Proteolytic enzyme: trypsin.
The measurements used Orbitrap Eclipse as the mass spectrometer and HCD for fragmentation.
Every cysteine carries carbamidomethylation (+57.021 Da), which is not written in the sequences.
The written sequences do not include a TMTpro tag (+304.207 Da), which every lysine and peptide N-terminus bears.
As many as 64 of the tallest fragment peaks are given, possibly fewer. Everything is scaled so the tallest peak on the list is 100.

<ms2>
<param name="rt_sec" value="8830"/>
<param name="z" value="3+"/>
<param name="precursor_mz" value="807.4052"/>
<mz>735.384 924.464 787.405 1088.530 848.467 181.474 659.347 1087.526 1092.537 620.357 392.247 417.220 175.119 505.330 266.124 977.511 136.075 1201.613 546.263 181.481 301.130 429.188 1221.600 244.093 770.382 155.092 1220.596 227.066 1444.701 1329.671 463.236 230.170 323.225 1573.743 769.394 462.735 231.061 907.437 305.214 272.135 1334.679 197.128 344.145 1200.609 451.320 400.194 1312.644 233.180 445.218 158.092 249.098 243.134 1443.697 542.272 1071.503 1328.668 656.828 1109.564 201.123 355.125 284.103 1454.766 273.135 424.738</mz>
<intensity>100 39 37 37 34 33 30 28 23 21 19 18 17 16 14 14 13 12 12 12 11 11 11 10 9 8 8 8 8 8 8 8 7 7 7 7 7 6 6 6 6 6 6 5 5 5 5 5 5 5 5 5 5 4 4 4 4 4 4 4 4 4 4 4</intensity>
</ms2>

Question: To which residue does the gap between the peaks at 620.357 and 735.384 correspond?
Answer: The gap is 115.027, which matches aspartate (D), residue mass 115.027.

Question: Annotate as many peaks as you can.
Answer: 136.075 Y immonium | 158.092 y1-NH3 | 175.119 y1 | 231.061 int DD | 243.134 int LE | 244.093 int DQ | 266.124 int HQ | 272.135 y2-NH3 | 273.135 int YH-CO | 301.130 int YH | 305.214 tag ion | 344.145 int IDD | 392.247 b1 | 400.194 y3-NH3 | 417.220 y3 | 429.188 int YHQ | 462.735 y7++ | 505.330 b2 | 542.272 int QLYH | 546.263 y4 | 620.357 b3 | 659.347 y5 | 735.384 b4 | 769.394 y6-H2O | 770.382 y6-NH3 | 787.405 y6 | 848.467 b5 | 907.437 y7-NH3 | 924.464 y7 | 977.511 b6 | 1087.526 y8 | 1088.530 y8 isotope | 1092.537 b7 | 1200.609 y9 | 1220.596 b8 | 1221.600 b8 isotope | 1328.668 y10 | 1443.697 y11

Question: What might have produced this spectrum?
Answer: SIDDLEDQLYHQLEQNR, 99%

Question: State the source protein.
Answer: Tropomyosin 1, alpha (Tpm1, E9Q452, Mus musculus), residues 252 to 268.

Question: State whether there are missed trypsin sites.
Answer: None were missed.

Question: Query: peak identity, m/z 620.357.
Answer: Ion b3 is the peak at m/z 620.357: the first 3 residues (SID), charge 1+.

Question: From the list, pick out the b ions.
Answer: b1, b2, b3, b4, b5, b6, b7 and b8.